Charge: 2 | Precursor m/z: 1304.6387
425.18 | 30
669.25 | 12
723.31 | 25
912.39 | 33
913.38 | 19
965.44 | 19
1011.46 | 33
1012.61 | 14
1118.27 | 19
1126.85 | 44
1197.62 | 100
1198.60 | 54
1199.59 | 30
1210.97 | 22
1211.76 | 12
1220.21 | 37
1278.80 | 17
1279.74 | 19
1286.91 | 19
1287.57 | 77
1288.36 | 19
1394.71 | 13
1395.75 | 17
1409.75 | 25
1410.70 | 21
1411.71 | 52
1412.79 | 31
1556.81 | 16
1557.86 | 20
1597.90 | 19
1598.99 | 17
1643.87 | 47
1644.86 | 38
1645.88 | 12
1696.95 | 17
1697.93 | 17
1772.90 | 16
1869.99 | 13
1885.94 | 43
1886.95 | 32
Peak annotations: 425.18: y3; 669.25: y5; 723.31: b6; 912.39: y7; 913.38: y7 iso1; 965.44: b8; 1011.46: y8; 1012.61: y8 iso1; 1126.85: y18++; 1197.62: y9; 1198.60: y9 iso1; 1199.59: b10; 1394.71: b12-NH3; 1409.75: y11; 1410.70: y11 iso1; 1411.71: b12; 1412.79: b12 iso1; 1556.81: y12; 1597.90: b13; 1598.99: b13 iso1; 1643.87: y13; 1644.86: y13 iso1; 1696.95: b14; 1697.93: b14 iso1; 1885.94: y15; 1886.95: y15 iso1
Putative IDs:
  GIWHNDNKSFLVWVNEEDHLR: 99%
Mods: none; Theoretical neutral mass: 2607.2619 Da; Precursor mass error: +0.4 ppm; Precursor neutral mass: 2607.263 Da

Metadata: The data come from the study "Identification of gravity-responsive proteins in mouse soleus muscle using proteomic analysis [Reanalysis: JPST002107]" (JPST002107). The sample under study is from Mus musculus. Conditions of this sample: strain: C57BL/6J; material: soleus muscle; treatment: hypergravity. Proteins were digested with trypsin. Acquired on LTQ Orbitrap Elite. Fragment m/z values are accurate only to about 0.5.